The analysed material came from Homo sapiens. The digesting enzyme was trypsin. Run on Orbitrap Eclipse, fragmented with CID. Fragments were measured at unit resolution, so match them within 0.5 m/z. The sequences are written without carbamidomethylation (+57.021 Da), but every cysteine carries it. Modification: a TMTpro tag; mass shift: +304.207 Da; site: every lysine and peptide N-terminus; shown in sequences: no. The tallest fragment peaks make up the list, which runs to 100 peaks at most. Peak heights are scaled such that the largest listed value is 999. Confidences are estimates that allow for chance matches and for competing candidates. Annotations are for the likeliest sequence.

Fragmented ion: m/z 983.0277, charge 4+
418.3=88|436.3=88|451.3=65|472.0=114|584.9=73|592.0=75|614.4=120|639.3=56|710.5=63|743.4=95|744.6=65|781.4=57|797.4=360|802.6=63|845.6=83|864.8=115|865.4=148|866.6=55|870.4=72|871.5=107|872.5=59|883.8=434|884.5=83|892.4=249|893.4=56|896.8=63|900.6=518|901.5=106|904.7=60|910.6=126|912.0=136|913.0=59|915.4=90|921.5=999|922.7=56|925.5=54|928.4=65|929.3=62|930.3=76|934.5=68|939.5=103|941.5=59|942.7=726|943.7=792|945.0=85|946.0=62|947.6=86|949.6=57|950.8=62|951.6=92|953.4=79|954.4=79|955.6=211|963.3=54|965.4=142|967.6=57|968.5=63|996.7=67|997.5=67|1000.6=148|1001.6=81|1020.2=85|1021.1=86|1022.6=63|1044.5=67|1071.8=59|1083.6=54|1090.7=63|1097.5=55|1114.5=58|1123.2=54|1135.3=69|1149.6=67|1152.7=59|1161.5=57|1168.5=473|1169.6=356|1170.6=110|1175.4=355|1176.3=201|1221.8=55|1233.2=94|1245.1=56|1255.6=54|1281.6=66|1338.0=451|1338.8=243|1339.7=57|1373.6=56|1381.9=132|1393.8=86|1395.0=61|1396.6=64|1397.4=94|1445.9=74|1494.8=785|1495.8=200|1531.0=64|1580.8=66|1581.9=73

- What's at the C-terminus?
  Residue: arginine (R).

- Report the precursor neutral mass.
  The neutral mass is 3928.082 Da, from (m/z − 1.00728) × 4.

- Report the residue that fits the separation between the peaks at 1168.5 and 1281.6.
  With a residue mass of 113.1, leucine or isoleucine (L/I) matches the gap of 113.1.

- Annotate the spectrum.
  1000.6 -> y(8), 1168.5 -> y(10) +PA, 1281.6 -> y(11) +L, 1396.6 -> y(12) +D, 945.0 -> y(16)(2+), 1175.4 -> y(21)(2+), 1338.0 -> y(24)(2+) +PLD, 892.4 -> y(24)(3+), 1445.9 -> y(26)(2+) +SE, 1020.2 -> y(28)(3+) +AP, 418.3 -> b(1) +L, 614.4 -> b(3) +PV, 743.4 -> b(4) +E, 871.5 -> b(5) +Q, 436.3 -> b(5)(2+), 942.7 -> b(6) +A, 472.0 -> b(6)(2+), 1255.6 -> b(9) +PSE, 1580.8 -> b(12) +PLD, 965.4 -> b(16)(2+), 883.8 -> b(22)(3+), 921.5 -> b(23)(3+) +L, 872.5 -> b(5) isotope, 1001.6 -> y(8) isotope, 1169.6 -> y(10) isotope, 1581.9 -> b(12) isotope

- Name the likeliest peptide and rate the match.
  LPVEQAPSEPLDPGGHLHLLQDLPAPGFLFYTR, 98%